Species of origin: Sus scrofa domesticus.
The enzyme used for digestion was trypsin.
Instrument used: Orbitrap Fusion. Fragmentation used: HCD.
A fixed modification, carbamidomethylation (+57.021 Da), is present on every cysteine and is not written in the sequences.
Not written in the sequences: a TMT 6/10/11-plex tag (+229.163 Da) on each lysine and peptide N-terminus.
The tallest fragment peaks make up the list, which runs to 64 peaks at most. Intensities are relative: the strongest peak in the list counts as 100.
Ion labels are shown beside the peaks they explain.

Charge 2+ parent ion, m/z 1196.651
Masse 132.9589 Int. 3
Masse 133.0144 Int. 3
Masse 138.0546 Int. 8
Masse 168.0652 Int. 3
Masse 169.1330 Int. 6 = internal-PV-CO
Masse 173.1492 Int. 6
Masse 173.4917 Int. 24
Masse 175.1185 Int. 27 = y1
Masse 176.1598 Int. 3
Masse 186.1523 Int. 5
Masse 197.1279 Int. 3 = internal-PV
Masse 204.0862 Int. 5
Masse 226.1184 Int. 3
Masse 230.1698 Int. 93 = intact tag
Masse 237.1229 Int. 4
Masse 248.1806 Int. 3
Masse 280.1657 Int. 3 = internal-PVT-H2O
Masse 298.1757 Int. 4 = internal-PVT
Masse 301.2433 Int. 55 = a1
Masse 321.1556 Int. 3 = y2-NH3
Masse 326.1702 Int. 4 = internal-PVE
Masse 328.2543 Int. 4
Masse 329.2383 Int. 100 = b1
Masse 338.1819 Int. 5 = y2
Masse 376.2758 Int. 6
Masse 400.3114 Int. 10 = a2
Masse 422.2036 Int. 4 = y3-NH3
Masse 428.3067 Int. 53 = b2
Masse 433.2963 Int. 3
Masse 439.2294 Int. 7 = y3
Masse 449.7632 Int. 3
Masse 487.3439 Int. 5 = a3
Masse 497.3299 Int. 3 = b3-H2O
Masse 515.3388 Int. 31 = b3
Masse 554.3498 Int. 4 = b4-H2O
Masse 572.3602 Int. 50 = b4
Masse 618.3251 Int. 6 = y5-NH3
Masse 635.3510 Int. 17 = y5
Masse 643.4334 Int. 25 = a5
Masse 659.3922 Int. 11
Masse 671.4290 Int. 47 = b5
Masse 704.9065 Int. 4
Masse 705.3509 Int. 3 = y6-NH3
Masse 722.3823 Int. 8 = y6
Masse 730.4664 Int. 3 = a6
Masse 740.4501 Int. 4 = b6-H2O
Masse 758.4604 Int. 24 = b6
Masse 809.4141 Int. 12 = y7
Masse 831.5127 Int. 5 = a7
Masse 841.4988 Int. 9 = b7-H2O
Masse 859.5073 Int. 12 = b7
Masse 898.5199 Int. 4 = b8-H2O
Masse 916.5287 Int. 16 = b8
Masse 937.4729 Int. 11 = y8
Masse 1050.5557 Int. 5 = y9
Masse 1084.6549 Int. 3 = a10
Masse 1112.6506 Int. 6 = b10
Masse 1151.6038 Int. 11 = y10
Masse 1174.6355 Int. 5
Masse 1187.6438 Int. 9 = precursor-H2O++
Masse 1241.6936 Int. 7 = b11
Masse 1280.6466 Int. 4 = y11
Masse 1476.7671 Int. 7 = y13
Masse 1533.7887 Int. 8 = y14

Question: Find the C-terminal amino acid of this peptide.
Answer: Arginine, i.e. R.

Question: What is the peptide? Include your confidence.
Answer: {"VVSGVSTGPVETLQSSPVTYR": "high"}

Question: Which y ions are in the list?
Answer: y1, y2, y3, y5, y6, y7, y8, y9, y10, y11, y13 and y14.